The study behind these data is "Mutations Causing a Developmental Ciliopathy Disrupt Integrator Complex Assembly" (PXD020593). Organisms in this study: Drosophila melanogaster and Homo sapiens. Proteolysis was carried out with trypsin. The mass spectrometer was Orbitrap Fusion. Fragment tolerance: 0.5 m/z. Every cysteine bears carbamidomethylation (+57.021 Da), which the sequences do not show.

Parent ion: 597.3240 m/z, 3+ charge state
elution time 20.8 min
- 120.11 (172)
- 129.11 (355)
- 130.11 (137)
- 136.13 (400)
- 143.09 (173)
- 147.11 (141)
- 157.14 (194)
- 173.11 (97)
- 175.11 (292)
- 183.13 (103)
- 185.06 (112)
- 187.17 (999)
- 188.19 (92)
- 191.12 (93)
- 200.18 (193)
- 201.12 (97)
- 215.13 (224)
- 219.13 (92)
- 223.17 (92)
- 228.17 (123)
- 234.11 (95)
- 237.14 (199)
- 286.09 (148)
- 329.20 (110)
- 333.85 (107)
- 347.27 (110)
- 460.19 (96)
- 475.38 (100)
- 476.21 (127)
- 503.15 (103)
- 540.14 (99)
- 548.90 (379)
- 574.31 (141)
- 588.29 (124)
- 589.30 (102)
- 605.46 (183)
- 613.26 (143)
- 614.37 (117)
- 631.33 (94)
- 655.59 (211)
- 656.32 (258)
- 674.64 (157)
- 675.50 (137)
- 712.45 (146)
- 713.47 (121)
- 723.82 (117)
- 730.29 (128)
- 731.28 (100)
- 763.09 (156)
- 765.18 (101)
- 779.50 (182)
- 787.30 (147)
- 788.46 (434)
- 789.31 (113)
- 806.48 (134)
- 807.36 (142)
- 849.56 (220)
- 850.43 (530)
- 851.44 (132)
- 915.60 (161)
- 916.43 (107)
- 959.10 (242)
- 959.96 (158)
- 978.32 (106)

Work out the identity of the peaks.
147.11 (y1 +K), 234.11 (y2 +S), 476.21 (y4 +LE), 613.26 (y5 +H), 712.45 (y6 +V), 849.56 (y7 +H), 574.31 (y10^2+ +IAN), 631.33 (y11^2+ +N), 788.46 (y14^2+ +NLS), 215.13 (b2 +TI), 329.20 (b3 +N), 540.14 (b10^2+), 548.90 (b15^3+), 129.11 (y1-18), 187.17 (a2)

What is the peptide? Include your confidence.
TINLSNIANHVHLESK (confidence 99%)

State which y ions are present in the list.
y1, y2, y4, y5, y6, y7, y10, y11 and y14.

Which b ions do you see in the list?
b2, b3, b10 and b15.

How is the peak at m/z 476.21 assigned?
At m/z 476.21: y4, corresponding to the last 4 residues (LESK), charge 1+.